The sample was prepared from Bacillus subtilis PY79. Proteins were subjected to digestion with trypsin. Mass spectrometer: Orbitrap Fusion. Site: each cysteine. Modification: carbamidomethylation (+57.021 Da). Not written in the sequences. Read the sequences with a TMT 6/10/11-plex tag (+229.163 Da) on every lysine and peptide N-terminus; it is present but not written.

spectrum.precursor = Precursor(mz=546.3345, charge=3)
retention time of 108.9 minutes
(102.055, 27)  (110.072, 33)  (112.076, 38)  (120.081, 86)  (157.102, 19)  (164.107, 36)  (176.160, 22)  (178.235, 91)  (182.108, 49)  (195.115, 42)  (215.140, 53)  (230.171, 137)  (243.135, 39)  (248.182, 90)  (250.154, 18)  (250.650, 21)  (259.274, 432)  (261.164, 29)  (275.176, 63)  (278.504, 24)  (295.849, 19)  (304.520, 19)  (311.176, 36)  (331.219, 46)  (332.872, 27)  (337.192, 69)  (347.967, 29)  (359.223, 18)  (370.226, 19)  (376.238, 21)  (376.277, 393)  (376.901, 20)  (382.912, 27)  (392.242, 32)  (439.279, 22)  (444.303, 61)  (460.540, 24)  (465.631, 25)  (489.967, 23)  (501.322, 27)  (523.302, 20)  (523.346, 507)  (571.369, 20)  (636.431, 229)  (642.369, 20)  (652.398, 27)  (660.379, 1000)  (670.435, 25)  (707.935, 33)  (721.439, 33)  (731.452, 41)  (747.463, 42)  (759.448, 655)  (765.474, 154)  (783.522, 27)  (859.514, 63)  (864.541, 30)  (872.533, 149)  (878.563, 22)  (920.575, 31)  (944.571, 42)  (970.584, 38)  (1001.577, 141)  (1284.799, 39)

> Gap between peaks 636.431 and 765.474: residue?
Delta = 129.043; match: glutamate (E) (residue mass 129.043).

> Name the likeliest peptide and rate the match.
TITDVIELFK
Estimated confidence: near certain, 99%
Close rivals: none

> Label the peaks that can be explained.
imm. E 102.055; imm. F 120.081; int IT 215.140; tag ion 230.171; int IE 243.135; b1 331.219; y1 376.277; b2 444.303; y2 523.346; y3 636.431; b4-H2O 642.369; b4 660.379; a5 731.452; y4-H2O 747.463; b5 759.448; y4 765.474; b6 872.533; y5 878.563; b7 1001.577